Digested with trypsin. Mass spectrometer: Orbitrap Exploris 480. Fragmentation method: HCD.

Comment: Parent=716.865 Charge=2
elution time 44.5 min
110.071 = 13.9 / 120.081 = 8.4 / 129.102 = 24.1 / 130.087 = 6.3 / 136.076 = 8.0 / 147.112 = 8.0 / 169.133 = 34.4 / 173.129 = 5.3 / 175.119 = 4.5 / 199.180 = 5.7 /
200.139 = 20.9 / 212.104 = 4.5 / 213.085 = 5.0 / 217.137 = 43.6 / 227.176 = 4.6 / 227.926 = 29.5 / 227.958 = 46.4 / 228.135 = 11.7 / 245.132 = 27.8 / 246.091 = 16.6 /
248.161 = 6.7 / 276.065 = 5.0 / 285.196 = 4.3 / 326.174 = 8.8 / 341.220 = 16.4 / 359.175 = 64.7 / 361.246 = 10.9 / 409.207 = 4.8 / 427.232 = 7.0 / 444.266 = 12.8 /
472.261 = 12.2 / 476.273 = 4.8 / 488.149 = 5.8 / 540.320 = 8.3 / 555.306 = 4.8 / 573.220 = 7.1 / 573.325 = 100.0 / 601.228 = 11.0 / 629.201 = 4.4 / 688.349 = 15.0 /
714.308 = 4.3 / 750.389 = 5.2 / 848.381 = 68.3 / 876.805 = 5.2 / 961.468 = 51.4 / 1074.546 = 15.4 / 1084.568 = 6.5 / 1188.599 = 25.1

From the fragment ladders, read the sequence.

The precursor ion at m/z 716.865 carries charge 2+, so its neutral mass is 1431.715 Da.

y series, read from the C-terminus, beginning at water plus a proton (19.018):
y1 147.112: +128.094 = K
y2 248.161: +101.049 = T
y3 361.246: +113.085 = L/I
y4 476.273: +115.027 = D
y5 573.325: +97.052 = P
y6 688.349: +115.024 = D
y7 848.381: +160.032 = C(+57.02)
y8 961.468: +113.087 = L/I
y9 1074.546: +113.078 = L/I
y10 1188.599: +114.053 = N
Delta (MH+ - last y): 244.12 = a gap that could be F + P, or L/I + M

The b ladder begins at 1.007 (a proton) and is read from the N-terminus:
b2 245.132: +244.125 = a gap that could be F + P, or L/I + M
b3 359.175: +114.043 = N
b4 472.261: +113.086 = L/I

Putting the steps together: [gap 244.125]NLLC[Carbamidomethyl]DPDLTK. This is not a full sequence. Read L as L or I.

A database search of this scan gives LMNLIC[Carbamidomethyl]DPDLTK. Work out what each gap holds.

- LM: calculated 244.125, observed 244.125
Calculated mass 1431.710 Da; observed 1431.715 Da.

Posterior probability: 0.99
Identified fragments: y1-H2O at 129.102 | y1-NH3 at 130.087 | y1 at 147.112 | LI-CO internal at 199.180 | NL-CO internal at 200.139 | DP internal at 213.085 | a2 at 217.137 | LI internal at 227.176 | NL internal at 228.135 | b2 at 245.132 | MN internal at 246.091 | y2 at 248.161 | C[Carbamidomethyl]D internal at 276.065 | NLI internal at 341.220 | b3 at 359.175 | y3 at 361.246 | a4 at 444.266 | b4 at 472.261 | y4 at 476.273 | C[Carbamidomethyl]DPD internal at 488.149 | y5 at 573.325 | y6 at 688.349 | y7 at 848.381 | y8 at 961.468 | y9 at 1074.546 | y10 at 1188.599